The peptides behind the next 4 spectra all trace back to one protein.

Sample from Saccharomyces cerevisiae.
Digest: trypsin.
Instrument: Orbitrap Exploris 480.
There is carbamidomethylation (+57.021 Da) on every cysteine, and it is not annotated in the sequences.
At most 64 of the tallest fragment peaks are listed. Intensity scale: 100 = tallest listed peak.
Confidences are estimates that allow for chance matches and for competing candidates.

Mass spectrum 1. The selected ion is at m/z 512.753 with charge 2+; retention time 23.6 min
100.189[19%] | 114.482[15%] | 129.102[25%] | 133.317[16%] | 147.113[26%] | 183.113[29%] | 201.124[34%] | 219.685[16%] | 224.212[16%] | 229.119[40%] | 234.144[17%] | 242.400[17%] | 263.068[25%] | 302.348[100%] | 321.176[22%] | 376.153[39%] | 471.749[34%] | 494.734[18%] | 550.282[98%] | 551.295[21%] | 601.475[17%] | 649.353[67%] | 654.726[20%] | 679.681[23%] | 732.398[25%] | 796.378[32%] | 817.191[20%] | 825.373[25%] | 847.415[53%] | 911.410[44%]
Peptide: LDM(ox)VTQSSK - high
Interpreted peaks: {"550.282": "y5", "649.353": "y6", "847.415": "y8-CH4SO", "911.410": "y8", "229.119": "b2", "376.153": "b3", "201.124": "a2", "796.378": "y7", "147.113": "y1", "129.102": "y1-H2O", "263.068": "DM(ox) internal", "321.176": "y3", "234.144": "y2"}

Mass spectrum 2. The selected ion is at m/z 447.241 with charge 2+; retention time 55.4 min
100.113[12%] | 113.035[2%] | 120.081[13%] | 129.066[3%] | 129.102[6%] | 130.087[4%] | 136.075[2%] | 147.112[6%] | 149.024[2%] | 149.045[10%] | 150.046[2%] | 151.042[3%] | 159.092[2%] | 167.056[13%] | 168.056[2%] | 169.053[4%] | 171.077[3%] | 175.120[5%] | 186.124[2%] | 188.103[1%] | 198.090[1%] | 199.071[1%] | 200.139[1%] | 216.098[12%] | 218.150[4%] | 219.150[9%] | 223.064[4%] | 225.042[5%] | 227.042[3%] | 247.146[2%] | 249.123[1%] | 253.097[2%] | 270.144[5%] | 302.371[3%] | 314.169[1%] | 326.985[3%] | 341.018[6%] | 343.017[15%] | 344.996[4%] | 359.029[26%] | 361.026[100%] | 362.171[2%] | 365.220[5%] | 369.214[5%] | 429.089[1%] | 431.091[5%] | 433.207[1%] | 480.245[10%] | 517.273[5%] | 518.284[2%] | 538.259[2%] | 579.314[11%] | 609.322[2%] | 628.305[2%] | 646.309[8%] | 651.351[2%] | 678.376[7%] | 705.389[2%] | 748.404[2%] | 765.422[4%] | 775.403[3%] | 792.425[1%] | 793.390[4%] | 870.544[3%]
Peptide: TNVVDFAK - high
Interpreted peaks: {"120.081": "imm. F", "216.098": "b2", "579.314": "y5", "480.245": "y4", "678.376": "y6", "129.102": "y1-H2O", "147.112": "y1", "365.220": "y3", "218.150": "y2", "130.087": "y1-NH3", "775.403": "y7-NH3", "362.171": "VDF internal", "200.139": "y2-H2O", "314.169": "VVD internal", "199.071": "b2-NH3", "433.207": "VDFA internal", "188.103": "a2", "792.425": "y7", "198.090": "b2-H2O"}

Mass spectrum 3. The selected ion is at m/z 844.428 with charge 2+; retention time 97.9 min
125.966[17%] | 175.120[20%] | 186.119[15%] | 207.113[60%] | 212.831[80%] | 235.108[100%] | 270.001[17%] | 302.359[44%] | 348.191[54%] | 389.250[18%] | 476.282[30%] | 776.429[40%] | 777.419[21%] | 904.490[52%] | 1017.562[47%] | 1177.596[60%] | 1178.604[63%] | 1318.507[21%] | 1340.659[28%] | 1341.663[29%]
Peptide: SFLYCLQNSVSTIR - high
Interpreted peaks: {"235.108": "b2", "1178.604": "y10 13C", "207.113": "a2", "1177.596": "y10", "348.191": "b3", "904.490": "y8", "1017.562": "y9", "776.429": "y7", "476.282": "y4", "1341.663": "y11 13C", "1340.659": "y11", "175.120": "y1", "389.250": "y3"}

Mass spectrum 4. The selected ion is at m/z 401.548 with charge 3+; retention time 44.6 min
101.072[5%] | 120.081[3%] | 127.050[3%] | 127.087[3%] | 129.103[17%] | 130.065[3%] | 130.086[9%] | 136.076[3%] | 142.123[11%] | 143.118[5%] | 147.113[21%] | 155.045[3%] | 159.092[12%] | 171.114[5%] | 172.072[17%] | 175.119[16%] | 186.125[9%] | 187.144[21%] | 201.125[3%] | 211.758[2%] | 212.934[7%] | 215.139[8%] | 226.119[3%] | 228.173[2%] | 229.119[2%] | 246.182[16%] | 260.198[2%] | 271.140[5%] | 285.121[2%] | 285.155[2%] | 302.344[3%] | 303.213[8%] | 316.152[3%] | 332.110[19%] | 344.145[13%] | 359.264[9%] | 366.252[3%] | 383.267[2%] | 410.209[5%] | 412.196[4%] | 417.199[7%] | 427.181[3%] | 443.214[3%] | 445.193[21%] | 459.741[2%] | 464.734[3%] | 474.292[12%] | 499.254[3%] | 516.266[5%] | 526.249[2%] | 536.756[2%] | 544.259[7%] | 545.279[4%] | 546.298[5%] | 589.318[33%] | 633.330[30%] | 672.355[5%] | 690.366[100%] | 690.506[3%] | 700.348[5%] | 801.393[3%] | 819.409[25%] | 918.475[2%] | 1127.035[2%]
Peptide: LGNVWSNEKR - high
Interpreted peaks: {"633.330": "y5", "819.409": "y6", "175.119": "y1", "159.092": "imm. W", "303.213": "y2", "546.298": "y4", "171.114": "b2", "410.209": "y6^2", "271.140": "GNV internal", "143.118": "a2", "545.279": "y9^2", "801.393": "y6-H2O", "459.741": "y7^2", "536.756": "y9-NH3^2", "918.475": "y7", "285.155": "b3"}

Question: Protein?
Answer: Nuclear control of ATPase protein 2 (NCA2, Q12374).

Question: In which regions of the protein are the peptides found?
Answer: SFLYCLQNSVSTIR (147-160), LDMVTQSSK (234-242), TNVVDFAK (352-359), LGNVWSNEKR (515-524).

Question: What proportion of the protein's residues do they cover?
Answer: 7%, that is 41 of 616 residues.